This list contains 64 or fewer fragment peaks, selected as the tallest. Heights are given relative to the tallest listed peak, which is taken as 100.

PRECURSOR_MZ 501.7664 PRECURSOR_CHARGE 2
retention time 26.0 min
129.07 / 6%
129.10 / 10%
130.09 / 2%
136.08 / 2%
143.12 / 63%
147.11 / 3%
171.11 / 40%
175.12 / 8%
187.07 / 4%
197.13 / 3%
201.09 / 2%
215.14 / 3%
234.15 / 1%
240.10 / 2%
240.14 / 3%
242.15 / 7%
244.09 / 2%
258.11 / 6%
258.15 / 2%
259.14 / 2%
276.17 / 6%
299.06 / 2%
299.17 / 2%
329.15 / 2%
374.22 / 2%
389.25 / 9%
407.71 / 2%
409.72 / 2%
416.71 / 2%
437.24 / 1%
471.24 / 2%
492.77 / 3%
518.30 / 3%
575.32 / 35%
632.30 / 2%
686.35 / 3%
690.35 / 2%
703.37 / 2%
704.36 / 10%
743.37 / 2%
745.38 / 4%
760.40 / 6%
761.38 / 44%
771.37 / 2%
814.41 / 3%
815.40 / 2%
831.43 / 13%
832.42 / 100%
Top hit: AVAGQ[Deamidated]GELTR
Conf.: 99%
Molecular formula: C41H71N13O16; Share of listed intensity explained: 84%; Protein: Cingulin (CGN, Q9P2M7); Position in protein: 357-366; Taxon: Homo sapiens
Annotation:
129.07 / 6% = internal-AG
129.10 / 10% = ?
130.09 / 2% = ?
136.08 / 2% = ?
143.12 / 63% = a2
147.11 / 3% = ?
171.11 / 40% = b2
175.12 / 8% = y1
187.07 / 4% = internal-GQ[Deamidated]
197.13 / 3% = internal-LT-H2O
201.09 / 2% = ?
215.14 / 3% = internal-LT
234.15 / 1% = ?
240.10 / 2% = ?
240.14 / 3% = ?
242.15 / 7% = b3
244.09 / 2% = internal-GQ[Deamidated]G
258.11 / 6% = internal-AGQ[Deamidated]
258.15 / 2% = ?
259.14 / 2% = y2-NH3
276.17 / 6% = y2
299.06 / 2% = ?
299.17 / 2% = b4
329.15 / 2% = ?
374.22 / 2% = ?
389.25 / 9% = y3
407.71 / 2% = y8-H2O^2
409.72 / 2% = ?
416.71 / 2% = y8^2
437.24 / 1% = ?
471.24 / 2% = ?
492.77 / 3% = ?
518.30 / 3% = y4
575.32 / 35% = y5
632.30 / 2% = ?
686.35 / 3% = y6-H2O
690.35 / 2% = ?
703.37 / 2% = ?
704.36 / 10% = y6
743.37 / 2% = y7-H2O
745.38 / 4% = ?
760.40 / 6% = ?
761.38 / 44% = y7
771.37 / 2% = ?
814.41 / 3% = y8-H2O
815.40 / 2% = y8-NH3
831.43 / 13% = ?
832.42 / 100% = y8

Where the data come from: The sample was sourced from Homo sapiens. Peptides were produced with trypsin as the protease. Tandem mass spectra were obtained by HCD.